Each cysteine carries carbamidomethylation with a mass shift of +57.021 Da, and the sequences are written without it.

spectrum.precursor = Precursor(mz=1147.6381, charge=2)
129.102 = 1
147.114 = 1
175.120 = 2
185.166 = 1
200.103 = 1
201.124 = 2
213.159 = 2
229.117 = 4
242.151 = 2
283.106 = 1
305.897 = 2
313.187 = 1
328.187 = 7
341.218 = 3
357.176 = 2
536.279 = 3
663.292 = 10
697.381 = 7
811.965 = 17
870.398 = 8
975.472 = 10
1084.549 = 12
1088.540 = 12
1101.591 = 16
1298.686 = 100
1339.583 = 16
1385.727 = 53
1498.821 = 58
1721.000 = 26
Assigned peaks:
y1	147.114
y6	663.292
y9	975.472
y10	1088.540
y12	1298.686
y13	1385.727
y14	1498.821
b2	229.117
b3	328.187
b7	697.381
y1-H2O	129.102
a2	201.124
int(LV-CO)	185.166
int(QA)	200.103
int(LV)	213.159
int(LQ)	242.151
int(LQA)	313.187
int(VLQ)	341.218
Best candidate: DLVLQAGVLSPLLAQLNDSEAK (0.90)
PTMs: none; Mass error: +3.8 ppm; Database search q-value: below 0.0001; Protein match: Importin subunit alpha (BN1205_056000, A0A0F7UQ95)

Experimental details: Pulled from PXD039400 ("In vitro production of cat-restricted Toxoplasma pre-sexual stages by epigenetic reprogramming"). Species listed for the study: Homo sapiens and Toxoplasma gondii RH. The sample: strain: RH AP2XII-1 mAID / AP2XI-2 mAID; material: infected human foreskin fibroblast cells; genotype: AP2XII-1 and AP2XI-2 conditional double knockdown (auxin-inducible degron); treatment: indole-3-acetic acid (AP2 depletion); time: 48 h; medium: DMEM with 10% fetal bovine serum. Digestion was done with trypsin. Source instrument: Q Exactive HF.